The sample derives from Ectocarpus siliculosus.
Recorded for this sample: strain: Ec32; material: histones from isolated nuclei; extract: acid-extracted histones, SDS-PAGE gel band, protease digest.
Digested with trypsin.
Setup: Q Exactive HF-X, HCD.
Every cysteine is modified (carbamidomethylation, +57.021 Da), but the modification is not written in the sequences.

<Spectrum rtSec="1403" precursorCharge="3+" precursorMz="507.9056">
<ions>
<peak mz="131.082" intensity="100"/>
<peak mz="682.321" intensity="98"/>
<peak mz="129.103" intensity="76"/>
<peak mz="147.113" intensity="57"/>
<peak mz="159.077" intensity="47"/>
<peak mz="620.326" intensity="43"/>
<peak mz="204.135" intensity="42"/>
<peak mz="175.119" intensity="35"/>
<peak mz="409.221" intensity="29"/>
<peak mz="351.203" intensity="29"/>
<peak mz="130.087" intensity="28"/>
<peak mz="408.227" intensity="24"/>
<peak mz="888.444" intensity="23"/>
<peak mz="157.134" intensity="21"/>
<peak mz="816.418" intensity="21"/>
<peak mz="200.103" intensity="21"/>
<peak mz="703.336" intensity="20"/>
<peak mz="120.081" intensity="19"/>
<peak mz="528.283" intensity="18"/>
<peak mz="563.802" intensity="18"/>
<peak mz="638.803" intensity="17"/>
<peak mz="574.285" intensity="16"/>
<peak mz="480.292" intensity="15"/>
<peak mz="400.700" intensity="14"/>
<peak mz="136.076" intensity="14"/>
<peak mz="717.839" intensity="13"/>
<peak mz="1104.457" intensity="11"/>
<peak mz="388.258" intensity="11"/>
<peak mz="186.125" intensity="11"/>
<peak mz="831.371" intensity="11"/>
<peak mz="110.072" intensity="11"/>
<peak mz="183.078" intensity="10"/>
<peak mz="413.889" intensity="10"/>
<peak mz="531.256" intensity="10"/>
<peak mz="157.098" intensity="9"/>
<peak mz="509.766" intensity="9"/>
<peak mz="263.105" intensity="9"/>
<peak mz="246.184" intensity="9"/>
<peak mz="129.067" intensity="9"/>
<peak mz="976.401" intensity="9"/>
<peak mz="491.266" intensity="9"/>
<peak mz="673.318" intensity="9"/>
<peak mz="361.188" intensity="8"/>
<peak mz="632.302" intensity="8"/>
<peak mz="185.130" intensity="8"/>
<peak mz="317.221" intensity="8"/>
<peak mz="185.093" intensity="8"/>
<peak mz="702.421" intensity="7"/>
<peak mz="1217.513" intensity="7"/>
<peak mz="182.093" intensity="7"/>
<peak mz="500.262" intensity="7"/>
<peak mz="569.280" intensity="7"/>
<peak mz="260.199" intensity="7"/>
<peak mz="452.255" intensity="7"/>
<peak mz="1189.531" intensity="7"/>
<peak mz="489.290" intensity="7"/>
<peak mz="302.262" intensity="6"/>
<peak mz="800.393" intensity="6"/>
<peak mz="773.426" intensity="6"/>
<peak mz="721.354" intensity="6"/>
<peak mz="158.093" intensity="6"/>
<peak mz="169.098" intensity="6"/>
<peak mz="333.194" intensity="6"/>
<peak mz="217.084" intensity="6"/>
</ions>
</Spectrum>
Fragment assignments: {"147.11": "y1 +K", "260.20": "y2 +L", "317.22": "y3 +G", "388.26": "y4 +A", "452.26": "y8(2+)", "509.77": "y9(2+) +D", "574.29": "y10(2+) +E", "638.80": "y11(2+) +E", "682.32": "y12(2+) +S", "717.84": "y13(2+) +A", "159.08": "b2 +SA", "129.10": "y1-18", "130.09": "y1-17", "500.26": "y5-17", "673.32": "y12-18(2+)", "131.08": "a2"}
Leading candidate: SASEEDRETEAGLK (prob. 0.99)
Modifications: none
Molecular formula: C60H100N18O28
Monoisotopic mass: 1520.6954 Da
Error: -0.3 ppm
Intensity explained: 44%
Bond coverage: 10 of 13
Organism: Ectocarpus siliculosus
Residues the ladder does not order: R7-E10